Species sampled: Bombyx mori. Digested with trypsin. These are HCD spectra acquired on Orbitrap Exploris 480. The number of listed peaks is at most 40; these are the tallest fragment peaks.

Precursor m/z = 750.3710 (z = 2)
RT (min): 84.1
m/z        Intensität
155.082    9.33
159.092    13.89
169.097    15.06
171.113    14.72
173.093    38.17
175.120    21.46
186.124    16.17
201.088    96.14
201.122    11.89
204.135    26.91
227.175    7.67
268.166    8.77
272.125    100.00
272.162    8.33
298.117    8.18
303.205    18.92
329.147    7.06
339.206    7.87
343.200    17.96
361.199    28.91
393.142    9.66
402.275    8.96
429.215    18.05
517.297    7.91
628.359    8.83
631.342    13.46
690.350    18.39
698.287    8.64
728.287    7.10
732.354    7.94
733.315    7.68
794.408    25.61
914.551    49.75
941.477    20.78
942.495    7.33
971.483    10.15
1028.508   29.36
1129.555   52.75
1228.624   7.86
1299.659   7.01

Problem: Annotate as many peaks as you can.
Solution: y2+ at 204.135, y3+ at 303.205, y4+ at 402.275, y5+ at 517.297, y6+ at 631.342, y7+ at 794.408, y8+ at 941.477, y9+ at 1028.508, y10+ at 1129.555, y11+ at 1228.624, y12+ at 1299.659, b2+ at 201.088, b3+ at 272.125, y2-H2O+ at 186.124, a2+ at 173.093, int. AV at 171.113, int. VT at 201.122, int. AVT at 272.162, int. NDV at 329.147, int. YND at 393.142

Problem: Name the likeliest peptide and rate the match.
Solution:
1. AEAVTSFYNDVVGK: 99%

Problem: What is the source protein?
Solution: Staphylococcal nuclease domain-containing protein 1 (Tudor-SN, D9N4J4), residues 790 to 803.

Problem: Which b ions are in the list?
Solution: b2 and b3.

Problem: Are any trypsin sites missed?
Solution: Zero missed sites.